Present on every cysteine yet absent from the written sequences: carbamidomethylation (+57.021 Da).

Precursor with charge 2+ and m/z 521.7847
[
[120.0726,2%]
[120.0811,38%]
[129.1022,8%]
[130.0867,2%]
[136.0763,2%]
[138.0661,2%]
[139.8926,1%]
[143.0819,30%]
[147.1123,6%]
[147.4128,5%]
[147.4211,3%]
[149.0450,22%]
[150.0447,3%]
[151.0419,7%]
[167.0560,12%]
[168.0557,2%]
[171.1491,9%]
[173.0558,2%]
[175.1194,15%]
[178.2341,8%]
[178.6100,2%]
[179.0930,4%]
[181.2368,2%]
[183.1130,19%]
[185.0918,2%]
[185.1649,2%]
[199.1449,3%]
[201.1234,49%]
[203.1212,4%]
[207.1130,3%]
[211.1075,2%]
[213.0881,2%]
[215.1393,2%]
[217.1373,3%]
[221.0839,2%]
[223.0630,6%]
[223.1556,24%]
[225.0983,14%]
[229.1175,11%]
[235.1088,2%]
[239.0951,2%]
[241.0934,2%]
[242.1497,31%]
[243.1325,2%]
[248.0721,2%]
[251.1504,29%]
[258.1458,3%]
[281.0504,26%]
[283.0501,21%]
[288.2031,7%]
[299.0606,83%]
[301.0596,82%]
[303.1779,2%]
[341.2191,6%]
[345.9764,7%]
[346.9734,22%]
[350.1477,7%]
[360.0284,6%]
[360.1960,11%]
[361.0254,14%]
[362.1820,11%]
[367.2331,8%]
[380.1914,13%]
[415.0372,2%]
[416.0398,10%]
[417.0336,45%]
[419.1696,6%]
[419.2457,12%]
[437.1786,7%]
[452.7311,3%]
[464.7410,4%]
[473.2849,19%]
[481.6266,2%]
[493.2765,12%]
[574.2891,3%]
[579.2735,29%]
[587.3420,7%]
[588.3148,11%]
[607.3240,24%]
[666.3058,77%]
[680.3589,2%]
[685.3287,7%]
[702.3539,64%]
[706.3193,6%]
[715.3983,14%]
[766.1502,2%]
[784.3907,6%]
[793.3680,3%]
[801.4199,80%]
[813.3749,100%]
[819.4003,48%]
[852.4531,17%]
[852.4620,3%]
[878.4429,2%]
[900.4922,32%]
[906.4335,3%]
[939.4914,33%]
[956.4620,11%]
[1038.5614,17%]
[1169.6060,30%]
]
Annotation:
175.1194	y1 +R
303.1779	y3 +GA
360.1960	y4 +G
473.2849	y5 +L
588.3148	y6 +D
702.3539	y7 +N
801.4199	y8 +V
900.4922	y9 +V
143.0819	b1 +[Carbamyl]-V
242.1497	b2 +V
341.2191	b3 +V
685.3287	y7-17
784.3907	y8-17
Sequences that fit:
* [Carbamyl]-VVVNDLGGAR - 0.85
PTMs: carbamylation on the N-terminus
Calculated monoisotopic mass: 1041.5567 Da
Bond coverage: 8 of 9
Measured neutral mass: 1041.555 Da

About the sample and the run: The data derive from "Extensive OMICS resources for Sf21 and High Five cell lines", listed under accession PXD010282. The study covers Spodoptera frugiperda and Trichoplusia ni. Enzyme used for proteolysis: trypsin. Peaks come from MaxQuant's processed lists, in which most multiply charged fragments are given as 1+.